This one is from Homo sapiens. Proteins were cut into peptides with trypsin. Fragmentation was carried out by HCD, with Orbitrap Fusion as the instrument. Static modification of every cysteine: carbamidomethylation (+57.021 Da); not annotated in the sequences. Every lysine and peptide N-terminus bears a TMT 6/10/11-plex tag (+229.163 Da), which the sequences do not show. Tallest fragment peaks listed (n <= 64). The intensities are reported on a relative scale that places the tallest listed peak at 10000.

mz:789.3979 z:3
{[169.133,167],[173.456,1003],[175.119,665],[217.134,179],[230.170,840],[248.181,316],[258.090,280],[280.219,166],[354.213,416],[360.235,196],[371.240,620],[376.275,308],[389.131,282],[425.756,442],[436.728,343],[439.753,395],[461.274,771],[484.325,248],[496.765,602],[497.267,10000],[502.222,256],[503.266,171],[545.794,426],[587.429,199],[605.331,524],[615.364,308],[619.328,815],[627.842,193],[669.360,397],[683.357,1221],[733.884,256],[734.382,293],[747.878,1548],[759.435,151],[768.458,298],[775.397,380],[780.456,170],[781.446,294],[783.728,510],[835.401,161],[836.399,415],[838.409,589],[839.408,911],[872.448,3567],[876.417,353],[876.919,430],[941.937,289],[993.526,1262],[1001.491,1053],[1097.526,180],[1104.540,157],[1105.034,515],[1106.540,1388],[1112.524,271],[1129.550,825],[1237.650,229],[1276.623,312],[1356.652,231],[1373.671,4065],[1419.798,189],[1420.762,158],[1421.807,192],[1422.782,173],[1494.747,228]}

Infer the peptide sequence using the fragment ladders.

The precursor appears at m/z 789.3979 with charge 3+; its neutral mass is 2365.172 Da.

The y ions, taken from the C-terminus, build up from water plus a proton (19.018):
y1 175.119: +156.101 = R
y3 371.240: +196.121 = a gap that may be P + V (this step gives no order)
y4 484.325: +113.085 = L/I
y5 615.364: +131.039 = M
y6 775.397: +160.033 = C(+57.02)
y7 872.448: +97.051 = P
y8 1001.491: +129.043 = E
y9 1129.550: +128.059 = Q
y10 1276.623: +147.073 = F
y11 1373.671: +97.048 = P
From: last y ion; to: whole peptide (MH+); difference: 992.51 = residues not identified by this step

b series | from N-terminus | start H+ (1.007):
b1 587.429: +586.422 = K(+229.16) with the terminal +229.16
b? 993.526: +406.097 = residues not identified by this step
b? 1237.650: +244.124 = a gap that may be F + P, or L/I + M (this step gives no order)
b? 1494.747: +257.097 = a gap that may be A + W, or C(+57.02) + P, or E + Q (this step gives no order)

Sequence with mass gaps: K(406.097 Da)PFQEPCML(196.121 Da)R. L is written for L/I.

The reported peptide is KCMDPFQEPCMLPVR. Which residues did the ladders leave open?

406.097 Da is C[Carbamidomethyl]MD, whose residues add up to 406.098.
196.121 Da is PV, whose residues add up to 196.121.
Whole peptide: calculated 2365.182 Da, measured 2365.172.

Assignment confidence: 90%
Identified fragments: 175.119 = y1+, 230.170 = cleaved tag, 258.090 = internal PC, 354.213 = y3-NH3+, 371.240 = y3+, 389.131 = internal PCM, 436.728 = y7++, 439.753 = b3++, 484.325 = y4+, 497.267 = b4++, 545.794 = b5++, 587.429 = b1+, 615.364 = y5+, 619.328 = b6++, 683.357 = b7++, 747.878 = b8++, 775.397 = y6+, 783.728 = precursor-NH3+++, 872.448 = y7+, 876.417 = b10++, 876.919 = b10++ M+1, 941.937 = b11++, 993.526 = b4+, 1001.491 = y8+, 1112.524 = y9-NH3+, 1129.550 = y9+, 1237.650 = b6+, 1276.623 = y10+, 1356.652 = y11-NH3+, 1373.671 = y11+, 1494.747 = b8+